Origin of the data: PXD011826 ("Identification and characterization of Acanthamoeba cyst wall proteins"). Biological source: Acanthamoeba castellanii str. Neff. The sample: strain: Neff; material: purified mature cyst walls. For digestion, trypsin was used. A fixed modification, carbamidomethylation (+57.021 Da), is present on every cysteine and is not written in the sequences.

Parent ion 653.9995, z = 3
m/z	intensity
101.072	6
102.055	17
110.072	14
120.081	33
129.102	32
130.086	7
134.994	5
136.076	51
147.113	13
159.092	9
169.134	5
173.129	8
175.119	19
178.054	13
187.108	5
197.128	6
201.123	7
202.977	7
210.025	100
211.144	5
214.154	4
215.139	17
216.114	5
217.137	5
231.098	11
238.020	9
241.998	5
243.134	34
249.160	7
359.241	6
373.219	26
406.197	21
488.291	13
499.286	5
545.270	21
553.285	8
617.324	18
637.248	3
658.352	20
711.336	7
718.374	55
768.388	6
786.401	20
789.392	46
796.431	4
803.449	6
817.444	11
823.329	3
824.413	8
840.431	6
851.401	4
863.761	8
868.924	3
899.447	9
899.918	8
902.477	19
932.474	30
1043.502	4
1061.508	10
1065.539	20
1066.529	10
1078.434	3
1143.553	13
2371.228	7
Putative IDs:
  AGKLEASELEDVTEEAIR (confident)
PTMs: none
Theoretical neutral mass: 1958.9797 Da
Precursor mass error: -1.5 ppm
Bond coverage: 9 of 17
Taxon: Acanthamoeba castellanii
Precursor neutral mass: 1958.977 Da
Order not shown by the fragments: A1-E5, A6-E8, A16-I17
Fragment matches: 175.119 y1, 359.241 y3, 617.324 y5, 718.374 y6, 817.444 y7, 932.474 y8, 1061.508 y9, 499.286 b5, 786.401 b8, 1143.553 b11, 1043.502 y9-H2O, 120.081 b3-H2O(2+), 768.388 b8-H2O, 101.072 a2, 102.055 E immonium